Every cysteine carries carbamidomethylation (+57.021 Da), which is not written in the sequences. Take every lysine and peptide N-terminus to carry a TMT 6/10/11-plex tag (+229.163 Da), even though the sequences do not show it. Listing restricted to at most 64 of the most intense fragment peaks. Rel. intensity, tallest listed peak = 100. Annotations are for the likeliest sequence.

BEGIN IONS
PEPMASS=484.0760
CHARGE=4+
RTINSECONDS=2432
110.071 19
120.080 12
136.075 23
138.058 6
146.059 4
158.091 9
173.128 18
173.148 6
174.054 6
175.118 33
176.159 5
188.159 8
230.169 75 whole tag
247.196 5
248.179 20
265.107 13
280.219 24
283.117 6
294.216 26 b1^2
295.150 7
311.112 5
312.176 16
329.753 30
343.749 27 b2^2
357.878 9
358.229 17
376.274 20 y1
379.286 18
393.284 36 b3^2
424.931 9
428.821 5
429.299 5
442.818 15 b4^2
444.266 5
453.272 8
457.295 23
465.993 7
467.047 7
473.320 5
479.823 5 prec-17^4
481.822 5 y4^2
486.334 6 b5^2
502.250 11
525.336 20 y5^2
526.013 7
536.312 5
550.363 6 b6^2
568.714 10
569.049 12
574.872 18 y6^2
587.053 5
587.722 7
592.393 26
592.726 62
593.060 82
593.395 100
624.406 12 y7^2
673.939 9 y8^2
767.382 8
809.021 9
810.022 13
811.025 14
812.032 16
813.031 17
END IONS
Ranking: {"KVVVSQTKK": "very strong"}
Calculated monoisotopic mass: 1932.2907 Da | Precursor mass error: -8.2 ppm | Share of listed intensity explained: 26% | Bonds covered: 7 of 8 | Protein match: Nucleolin (Ncl, P09405) | Residues: 63-71 | Residues the ladder does not order: T7-K8

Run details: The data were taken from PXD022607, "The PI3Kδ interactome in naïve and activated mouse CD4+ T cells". Species of origin: Mus musculus. Sample details: material: CD4+ T cell blasts; extract: streptavidin affinity purification; mixed: p110δ-AviTag vs control pull-down, unstimulated vs TCR-stimulated. Digestion: trypsin. Mass spectrometer Q Exactive Plus, fragmentation HCD.